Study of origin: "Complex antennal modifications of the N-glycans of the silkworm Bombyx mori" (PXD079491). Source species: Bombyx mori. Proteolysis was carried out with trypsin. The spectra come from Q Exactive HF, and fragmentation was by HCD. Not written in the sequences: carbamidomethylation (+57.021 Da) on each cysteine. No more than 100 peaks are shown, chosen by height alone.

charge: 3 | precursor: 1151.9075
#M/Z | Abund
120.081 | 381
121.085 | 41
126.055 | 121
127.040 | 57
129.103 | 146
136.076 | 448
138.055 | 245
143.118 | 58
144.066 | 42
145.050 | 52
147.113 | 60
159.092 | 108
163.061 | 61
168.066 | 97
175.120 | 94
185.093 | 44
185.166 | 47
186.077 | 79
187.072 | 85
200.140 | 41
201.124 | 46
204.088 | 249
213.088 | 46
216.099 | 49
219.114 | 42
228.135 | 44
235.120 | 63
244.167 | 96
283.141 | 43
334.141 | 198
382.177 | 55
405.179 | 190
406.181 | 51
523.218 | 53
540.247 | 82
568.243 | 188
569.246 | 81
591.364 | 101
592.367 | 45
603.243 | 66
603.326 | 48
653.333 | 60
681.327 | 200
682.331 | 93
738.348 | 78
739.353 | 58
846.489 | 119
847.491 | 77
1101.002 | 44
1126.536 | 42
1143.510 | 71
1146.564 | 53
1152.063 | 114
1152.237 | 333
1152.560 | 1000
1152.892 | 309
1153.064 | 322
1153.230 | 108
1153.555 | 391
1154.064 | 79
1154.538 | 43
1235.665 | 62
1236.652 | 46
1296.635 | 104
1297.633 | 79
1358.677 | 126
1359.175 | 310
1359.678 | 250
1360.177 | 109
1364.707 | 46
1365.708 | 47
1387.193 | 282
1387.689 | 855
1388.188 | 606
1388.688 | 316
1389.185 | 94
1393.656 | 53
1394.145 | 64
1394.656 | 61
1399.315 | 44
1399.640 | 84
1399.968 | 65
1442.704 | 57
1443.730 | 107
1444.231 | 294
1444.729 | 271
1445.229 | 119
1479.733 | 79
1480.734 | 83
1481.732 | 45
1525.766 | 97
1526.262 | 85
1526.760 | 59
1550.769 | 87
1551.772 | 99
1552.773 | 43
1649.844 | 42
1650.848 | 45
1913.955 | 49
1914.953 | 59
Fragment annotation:
1387.69,y27²⁺ isotope
1388.19,y27²⁺ 2nd isotope
136.08,Imm-Y
120.08,Imm-F
1388.69,y27²⁺ 3rd isotope
1359.18,y26²⁺ isotope
1444.23,y28²⁺ isotope
1387.19,y27²⁺
1444.73,y28²⁺ 2nd isotope
1359.68,y26²⁺ 2nd isotope
681.33,b6
334.14,b3
405.18,b4
568.24,b5
129.10,y1-H2O
1358.68,y26²⁺
1445.23,y28²⁺ 3rd isotope
846.49,y8
1360.18,y26²⁺ 3rd isotope
1443.73,y28²⁺
591.36,y5
1551.77,y30-H2O²⁺
244.17,y2
682.33,b6 isotope
1550.77,y15
187.07,b2
1480.73,y14 isotope
540.25,a5
569.25,b5 isotope
1479.73,y14
738.35,b7
847.49,y8 isotope
1235.67,y12
147.11,y1
653.33,a6
1914.95,y18 isotope
739.35,b7 isotope
382.18,internal FAY
406.18,b4 isotope
1913.96,y18
603.33,internal PSAPHI
1365.71,y13 isotope
1364.71,y13
1650.85,y16 isotope
1481.73,y14 2nd isotope
592.37,y5 isotope
1649.84,y16
121.09,Imm-F isotope
Rank 1: GEFAYIGPDGVTYAVTYVAN[Deamidated]EGGFQPSAPHIPK 0.90
Formula: C160H229N37O49
Mass error: +12.8 ppm
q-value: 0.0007
Measured neutral mass: 3452.701 Da
Order not shown by the fragments: G1-E2, P8-V15, T16-Y17, G22-Q25, P26-A28, P29-I31